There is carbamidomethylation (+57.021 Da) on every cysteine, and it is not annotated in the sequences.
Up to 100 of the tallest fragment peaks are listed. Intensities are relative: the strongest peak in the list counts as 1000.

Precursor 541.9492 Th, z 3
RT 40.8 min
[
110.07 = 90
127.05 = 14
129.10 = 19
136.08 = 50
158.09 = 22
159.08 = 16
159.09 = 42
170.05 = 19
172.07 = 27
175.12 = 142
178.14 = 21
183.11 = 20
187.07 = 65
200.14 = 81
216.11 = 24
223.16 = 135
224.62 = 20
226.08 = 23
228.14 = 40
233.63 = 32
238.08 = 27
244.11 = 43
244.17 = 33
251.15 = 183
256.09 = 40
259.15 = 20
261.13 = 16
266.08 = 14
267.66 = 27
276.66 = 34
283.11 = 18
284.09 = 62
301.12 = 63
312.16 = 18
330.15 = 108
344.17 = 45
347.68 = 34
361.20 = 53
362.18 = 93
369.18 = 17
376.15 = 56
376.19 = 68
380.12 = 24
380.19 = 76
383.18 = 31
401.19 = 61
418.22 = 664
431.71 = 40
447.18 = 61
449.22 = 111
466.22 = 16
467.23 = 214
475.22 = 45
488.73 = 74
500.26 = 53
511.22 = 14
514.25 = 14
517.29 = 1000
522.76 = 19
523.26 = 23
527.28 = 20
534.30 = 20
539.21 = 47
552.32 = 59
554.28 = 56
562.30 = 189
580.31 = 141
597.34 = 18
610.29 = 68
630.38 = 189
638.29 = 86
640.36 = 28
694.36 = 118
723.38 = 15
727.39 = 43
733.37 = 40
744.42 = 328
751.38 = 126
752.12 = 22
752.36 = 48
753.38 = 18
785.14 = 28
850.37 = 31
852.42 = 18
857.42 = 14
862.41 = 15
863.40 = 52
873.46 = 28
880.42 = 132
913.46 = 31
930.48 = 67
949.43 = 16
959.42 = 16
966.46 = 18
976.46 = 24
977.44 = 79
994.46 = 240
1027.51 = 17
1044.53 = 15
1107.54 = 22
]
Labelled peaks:
ion	m/z
y4+	517.29
y3+	418.22
y6+	744.42
b9+	994.46
b4+	467.23
y5+	630.38
b5-H2O+	562.30
b2+	251.15
y1+	175.12
b5+	580.31
a2+	223.16
b8+	880.42
b7+	751.38
b6+	694.36
b4-H2O+	449.22
b3-H2O+	362.18
H immonium	110.07
internal-IN-CO	200.14
b9-NH3+	977.44
b3+	380.19
b9-H2O++	488.73
b7++	376.19
y8+	930.48
internal-GE	187.07
internal-NGE	301.12
y3-NH3+	401.19
a5+	552.32
b10++	554.28
y2+	361.20
y4-NH3+	500.26
b8-NH3+	863.40
y2-NH3+	344.17
y6-NH3+	727.39
W immonium	159.09
internal-IN	228.14
b7-H2O+	733.37
b8-H2O++	431.71
b6++	347.68
y8-NH3+	913.46
y7+	873.46
internal-NG	172.07
b9-H2O+	976.46
b10+	1107.54
y1-NH3+	158.09
y4++	259.15
internal-NGE-H2O	283.11
y9-NH3+	1027.51
internal-GE-CO	159.08
b8-H2O+	862.41
a7+	723.38
y9+	1044.53
y9-NH3++	514.25
Proposed peptides: {"HIESINGENIVGWR": 0.99}
Modified residues: none; Calculated monoisotopic mass: 1622.8165 Da; Precursor error: +5.7 ppm; Matched intensity: 79%; Bond coverage: 12 of 13; Protein: PDZ domain-containing protein GIPC2 (GIPC2, Q8TF65); Residues: 161-174; Species: Homo sapiens; Precursor neutral mass: 1622.826 Da; Order taken from the database: H1-I2

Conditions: Material from Homo sapiens was analysed. Tandem mass spectra were obtained by HCD.